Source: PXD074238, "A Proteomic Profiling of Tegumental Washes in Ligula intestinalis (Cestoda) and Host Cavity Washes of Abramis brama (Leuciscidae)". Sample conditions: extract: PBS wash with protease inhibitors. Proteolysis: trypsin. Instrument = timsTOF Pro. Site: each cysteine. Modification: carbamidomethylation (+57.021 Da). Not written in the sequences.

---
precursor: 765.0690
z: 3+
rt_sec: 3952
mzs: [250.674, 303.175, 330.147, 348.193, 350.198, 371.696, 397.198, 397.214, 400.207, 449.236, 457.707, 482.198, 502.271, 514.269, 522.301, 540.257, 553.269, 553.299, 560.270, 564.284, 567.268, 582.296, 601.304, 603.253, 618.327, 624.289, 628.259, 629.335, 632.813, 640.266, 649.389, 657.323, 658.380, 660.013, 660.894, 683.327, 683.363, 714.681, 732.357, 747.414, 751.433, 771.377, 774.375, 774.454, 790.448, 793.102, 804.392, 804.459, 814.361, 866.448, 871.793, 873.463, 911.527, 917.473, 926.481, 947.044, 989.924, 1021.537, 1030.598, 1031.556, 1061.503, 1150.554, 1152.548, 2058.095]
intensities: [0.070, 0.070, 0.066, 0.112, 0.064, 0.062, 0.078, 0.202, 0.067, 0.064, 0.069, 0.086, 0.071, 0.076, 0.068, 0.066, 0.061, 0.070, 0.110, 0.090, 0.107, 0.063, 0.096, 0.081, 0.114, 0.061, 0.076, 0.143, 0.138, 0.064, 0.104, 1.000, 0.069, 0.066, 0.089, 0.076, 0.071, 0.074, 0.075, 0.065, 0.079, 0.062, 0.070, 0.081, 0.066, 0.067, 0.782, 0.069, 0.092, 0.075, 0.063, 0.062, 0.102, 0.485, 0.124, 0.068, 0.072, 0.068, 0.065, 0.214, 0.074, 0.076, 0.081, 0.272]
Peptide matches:
1) AYLTVHSYSQLLLFPYSYK (0.99)
Mods: none | Calculated mass: 2292.1831 Da | Mass error: +0.9 ppm | Share of listed intensity explained: 40% | Bonds covered: 8 of 18 | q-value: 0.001 | Order taken from the database: A1-L3, V5-Q10, S17-K19
Matched peaks: 397.21 is y3; 560.27 is y4; 657.32 is y5; 804.39 is y6; 917.47 is y7; 348.19 is b3; 449.24 is b4; 1150.55 is b10; 1021.54 is y17-NH3++; 567.27 is b10-NH3++